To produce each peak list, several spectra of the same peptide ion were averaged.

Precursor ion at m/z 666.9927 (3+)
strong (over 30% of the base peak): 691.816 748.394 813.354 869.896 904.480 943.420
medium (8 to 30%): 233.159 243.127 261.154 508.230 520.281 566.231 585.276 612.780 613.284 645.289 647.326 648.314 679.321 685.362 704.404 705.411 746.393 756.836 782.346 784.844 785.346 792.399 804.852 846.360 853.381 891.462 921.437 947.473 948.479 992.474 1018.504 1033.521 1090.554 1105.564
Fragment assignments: 508.230 -> y(4)+; 645.289 -> y(5)+ +H; 782.346 -> y(6)+ +H; 853.381 -> y(7)+ +A; 612.780 -> y(11)++; 691.816 -> y(13)++ +SA; 784.844 -> y(15)++ +GE; 813.354 -> y(16)++ +G; 869.896 -> y(17)++ +L; 943.420 -> y(18)++ +F; 261.154 -> b(2)+ +LF; 804.852 -> y(16)-NH3++; 233.159 -> a(2)+; 613.284 -> y(11)++ iso1; 785.346 -> y(15)++ iso1
Potential peptides:
- LFLGGESAGSNIAHHMAMR (high, 99%)
PTMs: none
Molecular formula: C85H135N27O25S2
Calculated mass: 1997.9564 Da
Bonds covered: 10 of 18

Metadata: Sample species: Zea mays. Fragmentation by CID.